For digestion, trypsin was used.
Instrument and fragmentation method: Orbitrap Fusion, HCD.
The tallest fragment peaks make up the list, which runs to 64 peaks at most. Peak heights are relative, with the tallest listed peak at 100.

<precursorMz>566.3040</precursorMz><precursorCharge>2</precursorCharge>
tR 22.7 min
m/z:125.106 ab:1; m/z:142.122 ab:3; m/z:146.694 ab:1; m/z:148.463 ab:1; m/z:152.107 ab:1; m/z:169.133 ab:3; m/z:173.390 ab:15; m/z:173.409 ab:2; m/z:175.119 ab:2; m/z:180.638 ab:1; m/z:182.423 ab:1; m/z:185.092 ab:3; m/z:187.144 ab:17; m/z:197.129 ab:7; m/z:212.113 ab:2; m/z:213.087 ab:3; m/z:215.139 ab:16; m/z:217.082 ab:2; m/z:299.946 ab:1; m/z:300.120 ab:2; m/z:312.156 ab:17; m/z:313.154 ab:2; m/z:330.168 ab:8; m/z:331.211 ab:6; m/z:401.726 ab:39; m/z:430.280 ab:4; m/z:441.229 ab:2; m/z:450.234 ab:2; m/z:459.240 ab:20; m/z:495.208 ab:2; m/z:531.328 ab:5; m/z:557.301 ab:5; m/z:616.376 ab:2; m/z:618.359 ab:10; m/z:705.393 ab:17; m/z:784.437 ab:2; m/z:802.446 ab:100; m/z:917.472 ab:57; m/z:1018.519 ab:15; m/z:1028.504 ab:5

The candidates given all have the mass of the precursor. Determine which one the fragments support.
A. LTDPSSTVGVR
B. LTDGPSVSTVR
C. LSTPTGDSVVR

It is A, LTDPSSTVGVR.

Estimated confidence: confident
Peak identities:
* 175.119 = y1
* 185.092 = int(PS)
* 187.144 = a2
* 197.129 = b2-H2O
* 213.087 = int(DP)
* 215.139 = b2
* 217.082 = int(TD)
* 300.120 = int(DPS)
* 312.156 = b3-H2O
* 330.168 = b3
* 331.211 = y3
* 401.726 = y8(2+)
* 430.280 = y4
* 450.234 = y9-H2O(2+)
* 459.240 = y9(2+)
* 531.328 = y5
* 557.301 = prec-H2O(2+)
* 618.359 = y6
* 705.393 = y7
* 784.437 = y8-H2O
* 802.446 = y8
* 917.472 = y9
* 1018.519 = y10